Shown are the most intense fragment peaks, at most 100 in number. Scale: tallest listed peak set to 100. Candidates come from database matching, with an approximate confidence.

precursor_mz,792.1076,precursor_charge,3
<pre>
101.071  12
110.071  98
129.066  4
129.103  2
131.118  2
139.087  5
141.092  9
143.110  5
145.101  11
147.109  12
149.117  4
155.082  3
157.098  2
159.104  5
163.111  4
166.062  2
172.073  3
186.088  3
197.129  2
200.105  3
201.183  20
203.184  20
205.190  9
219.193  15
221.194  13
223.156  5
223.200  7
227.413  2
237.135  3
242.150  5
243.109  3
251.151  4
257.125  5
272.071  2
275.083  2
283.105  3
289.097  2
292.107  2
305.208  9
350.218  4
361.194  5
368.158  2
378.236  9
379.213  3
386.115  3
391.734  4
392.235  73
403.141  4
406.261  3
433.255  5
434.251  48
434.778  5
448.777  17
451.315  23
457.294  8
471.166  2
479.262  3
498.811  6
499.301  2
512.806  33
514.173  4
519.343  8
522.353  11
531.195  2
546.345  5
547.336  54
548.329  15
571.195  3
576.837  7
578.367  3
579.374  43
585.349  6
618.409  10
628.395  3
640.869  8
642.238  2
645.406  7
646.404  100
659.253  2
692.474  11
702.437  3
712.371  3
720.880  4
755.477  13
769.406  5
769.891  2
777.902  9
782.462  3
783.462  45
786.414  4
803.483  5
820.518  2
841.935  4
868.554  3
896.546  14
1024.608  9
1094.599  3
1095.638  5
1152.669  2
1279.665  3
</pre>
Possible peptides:
1. [iTRAQ8plex]-EIVHIQAGQCGNQIGAK[iTRAQ8plex] - 50%
2. [iTRAQ8plex]-EIVHLQAGQCGNQIGAK[iTRAQ8plex] - 50%
Precursor neutral mass: 2373.301 Da
Interpreted peaks, assuming the first: y1 = 451.315; y2 = 522.353; y3 = 579.374; y5 = 820.518; y8 = 1094.599; y10 = 1279.665; b1 = 434.251; b2 = 547.336; b3 = 646.404; b4 = 783.462; b4^2 = 392.235; b5 = 896.546; b5^2 = 448.777; b6 = 1024.608; b6^2 = 512.806; b7 = 1095.638; b7^2 = 548.329; b8 = 1152.669; b8^2 = 576.837; b9^2 = 640.869; b11^2 = 720.880; b12^2 = 777.902; b13^2 = 841.935; y5-NH3 = 803.483; b3-H2O = 628.395; b11-NH3^2 = 712.371; a1 = 406.261; a2 = 519.343; a3 = 618.409; a5 = 868.554; internal-AG = 129.066; internal-GN = 172.073; internal-GQ = 186.088; internal-HI-CO = 223.156; internal-VH = 237.135; internal-IQ = 242.150; internal-NQ = 243.109; internal-HI = 251.151; internal-QAG = 257.125; internal-GQC = 289.097; internal-IVH = 350.218; imm. Q = 101.071; imm. H = 110.071; intact tag = 305.208

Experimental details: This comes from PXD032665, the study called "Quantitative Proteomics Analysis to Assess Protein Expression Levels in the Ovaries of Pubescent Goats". The biological material was derived from Capra hircus. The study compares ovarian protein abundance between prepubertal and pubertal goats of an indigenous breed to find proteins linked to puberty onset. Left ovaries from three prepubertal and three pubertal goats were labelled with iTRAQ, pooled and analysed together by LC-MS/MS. Protease used: trypsin. Mass spectrometer used: Q Exactive HF.